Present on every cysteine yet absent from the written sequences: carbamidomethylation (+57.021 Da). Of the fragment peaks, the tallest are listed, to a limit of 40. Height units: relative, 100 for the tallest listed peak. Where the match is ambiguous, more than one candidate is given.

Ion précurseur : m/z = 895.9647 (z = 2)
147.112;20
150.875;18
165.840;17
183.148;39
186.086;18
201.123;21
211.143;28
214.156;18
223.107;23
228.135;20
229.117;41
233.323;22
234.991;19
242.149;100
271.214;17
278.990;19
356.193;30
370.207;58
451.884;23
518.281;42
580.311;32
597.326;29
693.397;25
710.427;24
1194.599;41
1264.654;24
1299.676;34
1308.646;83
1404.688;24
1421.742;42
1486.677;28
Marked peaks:
* 242.149 = b2
* 1308.646 = y11
* 370.207 = b3
* 518.281 = y4
* 1421.742 = y12
* 1194.599 = y10
* 580.311 = b5-17
* 356.193 = internal-QLN
* 597.326 = b5
* 1404.688 = y12-17
* 147.112 = y1
* 228.135 = internal-LN
* 214.156 = a2
Hits:
  IQQLNSNFSQLLEEK (confidence 0.90)
PTMs: none; Chemical formula: C78H127N21O27; Monoisotopic mass: 1789.9210 Da; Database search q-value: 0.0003; Source protein: Golgin subfamily B member 1 (GOLGB1, Q14789)

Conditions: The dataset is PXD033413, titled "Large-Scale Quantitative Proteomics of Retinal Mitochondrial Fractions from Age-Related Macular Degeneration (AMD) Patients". The sample was taken from Homo sapiens. Experimental condition: material: retinal pigment epithelium, organelle-enriched fraction; clinical group: no AMD (Minnesota Grading System stage 1). Digestion of the proteins employed trypsin. Instrument used: Orbitrap Fusion Lumos.